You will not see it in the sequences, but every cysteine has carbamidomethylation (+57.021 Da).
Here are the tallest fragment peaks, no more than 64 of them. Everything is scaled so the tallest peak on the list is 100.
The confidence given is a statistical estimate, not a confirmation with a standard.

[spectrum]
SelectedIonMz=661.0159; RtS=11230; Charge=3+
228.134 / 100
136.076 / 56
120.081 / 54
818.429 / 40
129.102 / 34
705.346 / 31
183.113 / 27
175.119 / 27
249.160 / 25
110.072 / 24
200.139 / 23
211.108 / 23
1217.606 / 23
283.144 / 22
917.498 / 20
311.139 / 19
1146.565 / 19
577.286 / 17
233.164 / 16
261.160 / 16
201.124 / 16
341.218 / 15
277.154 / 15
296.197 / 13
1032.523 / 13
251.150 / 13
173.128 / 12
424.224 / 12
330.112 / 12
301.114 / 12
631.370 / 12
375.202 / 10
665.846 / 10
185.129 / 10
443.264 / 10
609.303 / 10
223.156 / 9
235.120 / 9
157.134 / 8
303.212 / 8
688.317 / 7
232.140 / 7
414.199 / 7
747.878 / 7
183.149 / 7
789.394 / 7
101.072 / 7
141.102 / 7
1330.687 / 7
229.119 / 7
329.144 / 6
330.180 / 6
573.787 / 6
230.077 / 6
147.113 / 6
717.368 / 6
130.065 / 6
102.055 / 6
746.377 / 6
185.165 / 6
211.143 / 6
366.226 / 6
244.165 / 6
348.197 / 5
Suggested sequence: LNLFYLANDVIQNCKR
P(correct): 99%
Other candidates: -
Mods: only the fixed ones; Theoretical neutral mass: 1980.0251 Da; Intensity explained: 70%; Cleavages seen: 12 of 15; Protein's organism: Homo sapiens; Residues the ladder does not order: L1-N2, F4-Y5, N13-C14
Peaks accounted for:
immonium Q 101.072
immonium F 120.081
immonium Y 136.076
int(LA-CO) 157.134
y(1) 175.119
int(LA) 185.129
a(2) 200.139
b(2)-NH3 211.108
b(2) 228.134
int(ND) 230.077
int(LF-CO) 233.164
int(YL-CO) 249.160
int(LF) 261.160
int(YL) 277.154
int(FY-CO) 283.144
int(AND) 301.114
y(2) 303.212
int(FY) 311.139
int(NDV) 329.144
b(3) 341.218
int(NLF) 375.202
int(LAND) 414.199
int(LFY) 424.224
y(9)++ 573.787
y(4) 577.286
y(10)++ 609.303
y(11)++ 665.846
y(5)-NH3 688.317
y(5) 705.346
y(6) 818.429
y(7) 917.498
y(8) 1032.523
y(9) 1146.565
y(10) 1217.606
y(11) 1330.687

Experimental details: Sample organism: Homo sapiens. Experimental condition: material: peripheral blood mononuclear cells; treatment: untreated control; extract: nuclear proteins; method: Q Exactive LC-MS/MS. Protease used: trypsin. Fragmentation: HCD.